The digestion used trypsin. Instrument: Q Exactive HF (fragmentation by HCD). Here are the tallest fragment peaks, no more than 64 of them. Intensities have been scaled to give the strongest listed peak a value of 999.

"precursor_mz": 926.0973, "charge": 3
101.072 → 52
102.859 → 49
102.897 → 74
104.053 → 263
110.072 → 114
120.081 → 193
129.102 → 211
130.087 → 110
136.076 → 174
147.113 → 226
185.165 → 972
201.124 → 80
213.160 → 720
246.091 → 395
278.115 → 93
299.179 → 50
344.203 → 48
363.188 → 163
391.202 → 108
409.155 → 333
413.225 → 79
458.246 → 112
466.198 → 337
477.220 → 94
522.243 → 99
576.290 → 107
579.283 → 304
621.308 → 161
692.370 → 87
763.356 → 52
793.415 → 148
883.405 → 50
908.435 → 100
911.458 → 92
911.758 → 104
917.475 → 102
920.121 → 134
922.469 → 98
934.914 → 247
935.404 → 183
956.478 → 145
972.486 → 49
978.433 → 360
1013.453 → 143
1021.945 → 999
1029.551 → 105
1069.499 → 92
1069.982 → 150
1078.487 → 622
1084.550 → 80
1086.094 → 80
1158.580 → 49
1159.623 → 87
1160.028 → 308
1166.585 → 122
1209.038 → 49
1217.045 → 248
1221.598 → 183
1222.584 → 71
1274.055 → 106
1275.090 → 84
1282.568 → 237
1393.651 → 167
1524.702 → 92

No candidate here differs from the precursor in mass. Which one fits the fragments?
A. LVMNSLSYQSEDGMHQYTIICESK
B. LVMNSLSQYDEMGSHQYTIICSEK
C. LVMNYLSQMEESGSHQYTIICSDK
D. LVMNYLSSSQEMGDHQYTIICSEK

Result: D, LVMNYLSSSQEMGDHQYTIICSEK. The matched b and y ions number 17 for A, 15 for B, 11 for C and 22 for D.

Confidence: 99%
Peak identities: y1 = 147.113, y3 = 363.188, y4 = 466.198, y5 = 579.283, y6 = 692.370, y7 = 793.415, y8 = 956.478, y9 = 1084.550, y10 = 1221.598, y12 = 1393.651, y13 = 1524.702, y16++ = 934.914, y17++ = 978.433, y18++ = 1021.945, y19++ = 1078.487, y20++ = 1160.028, y21++ = 1217.045, y22++ = 1282.568, b2 = 213.160, b3 = 344.203, b4 = 458.246, b5 = 621.308, y1-H2O = 129.102, y1-NH3 = 130.087, y19-H2O++ = 1069.499, y19-NH3++ = 1069.982, y22-NH3++ = 1274.055, a2 = 185.165, internal LS = 201.124, internal MN = 246.091, internal NY = 278.115, internal NYL = 391.202, internal MNY = 409.155, internal MNYL = 522.243, Imm-Q = 101.072, Imm-M = 104.053, Imm-H = 110.072, Imm-Y = 136.076